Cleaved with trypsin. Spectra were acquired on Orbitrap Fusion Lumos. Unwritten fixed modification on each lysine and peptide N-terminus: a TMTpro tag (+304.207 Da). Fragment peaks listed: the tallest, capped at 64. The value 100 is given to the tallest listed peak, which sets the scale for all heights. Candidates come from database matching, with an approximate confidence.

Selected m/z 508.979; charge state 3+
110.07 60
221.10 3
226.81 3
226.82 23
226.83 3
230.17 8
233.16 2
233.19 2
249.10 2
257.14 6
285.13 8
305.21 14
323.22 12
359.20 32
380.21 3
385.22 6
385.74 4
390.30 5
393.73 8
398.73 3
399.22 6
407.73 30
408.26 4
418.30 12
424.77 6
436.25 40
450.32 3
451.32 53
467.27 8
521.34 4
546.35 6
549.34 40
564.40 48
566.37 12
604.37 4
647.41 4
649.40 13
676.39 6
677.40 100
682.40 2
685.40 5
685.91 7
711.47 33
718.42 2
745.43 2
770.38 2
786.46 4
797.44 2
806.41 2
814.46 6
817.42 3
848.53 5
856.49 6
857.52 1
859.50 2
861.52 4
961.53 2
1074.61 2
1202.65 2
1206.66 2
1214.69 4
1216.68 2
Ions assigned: 677.40 = b3, 110.07 = H immonium, 451.32 = y1, 564.40 = y2, 549.34 = b2, 436.25 = b1, 711.47 = y3, 407.73 = b4²⁺, 305.21 = tag ion, 649.40 = a3, 285.13 = internal HF, 814.46 = b4, 424.77 = y4²⁺, 257.14 = internal HF-CO, 399.22 = b4-NH3²⁺, 848.53 = y4, 408.26 = a1, 786.46 = a4, 521.34 = a2, 398.73 = b4-H2O²⁺, 797.44 = b4-NH3, 1074.61 = b6, 961.53 = b5
Suggested sequence: MLQHFIK
Reliability: 99%
Formula: C59[13C]14H119N13[15N]4O15S
Calculated monoisotopic mass: 1523.9143 Da
Intensity explained: 69%
Measured neutral mass: 1523.915 Da
Residues the ladder does not order: none